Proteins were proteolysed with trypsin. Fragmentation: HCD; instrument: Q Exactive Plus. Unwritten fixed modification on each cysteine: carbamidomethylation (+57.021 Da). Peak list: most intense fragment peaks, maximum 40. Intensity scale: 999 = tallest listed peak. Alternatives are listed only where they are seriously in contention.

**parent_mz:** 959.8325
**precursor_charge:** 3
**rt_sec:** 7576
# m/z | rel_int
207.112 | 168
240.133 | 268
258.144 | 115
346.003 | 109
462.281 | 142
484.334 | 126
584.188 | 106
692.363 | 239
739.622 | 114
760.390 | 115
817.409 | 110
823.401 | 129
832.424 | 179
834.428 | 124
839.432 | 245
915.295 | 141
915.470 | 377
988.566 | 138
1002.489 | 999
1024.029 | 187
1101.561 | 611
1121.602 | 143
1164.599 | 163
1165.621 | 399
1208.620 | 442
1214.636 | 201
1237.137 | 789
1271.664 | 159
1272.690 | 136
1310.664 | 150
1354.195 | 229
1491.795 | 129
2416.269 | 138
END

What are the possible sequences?
GLSFGGSLIRPEATGYGLVYFTEAMLK
Probability correct: 99%
Close rivals: -

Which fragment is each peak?
240.133,b3-H2O
258.144,b3
462.281,y4
692.363,y6
832.424,b17++
839.432,y7
988.566,b10
1002.489,y8
1101.561,y9
1208.620,b23++
1214.636,b12
1237.137,y23++
1271.664,y11
1310.664,y24++
1354.195,y25++
2416.269,y22

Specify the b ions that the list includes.
b3, b10, b12, b17 and b23.

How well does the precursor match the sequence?
The calculated m/z equals 959.8334; accordingly, the error equals -0.9 ppm.

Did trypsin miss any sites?
The peptide contains none.

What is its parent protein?
NADP-specific glutamate dehydrogenase (gdhA, P00370, Escherichia coli), residues 198 to 224.